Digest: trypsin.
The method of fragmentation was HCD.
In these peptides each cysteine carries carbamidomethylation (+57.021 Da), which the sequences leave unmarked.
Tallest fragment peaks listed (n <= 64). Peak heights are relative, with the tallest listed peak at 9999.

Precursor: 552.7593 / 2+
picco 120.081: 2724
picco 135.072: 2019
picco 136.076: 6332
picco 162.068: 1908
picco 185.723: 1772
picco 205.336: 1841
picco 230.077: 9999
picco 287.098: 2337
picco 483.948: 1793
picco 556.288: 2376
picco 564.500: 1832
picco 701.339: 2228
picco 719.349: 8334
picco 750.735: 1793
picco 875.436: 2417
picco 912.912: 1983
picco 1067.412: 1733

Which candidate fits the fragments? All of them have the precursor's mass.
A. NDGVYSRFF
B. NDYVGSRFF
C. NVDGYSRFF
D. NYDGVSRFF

Best fit: A
Matched b and y ions per candidate: 5 for A, 3 for B, 2 for C and 1 for D.

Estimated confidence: 99%
Identified fragments: y4 (556.29), y5 +Y (719.35), y7 +GV (875.44), b2 +ND (230.08), b3 +G (287.10), y5-H2O (701.34), imm(F) (120.08), imm(Y) (136.08)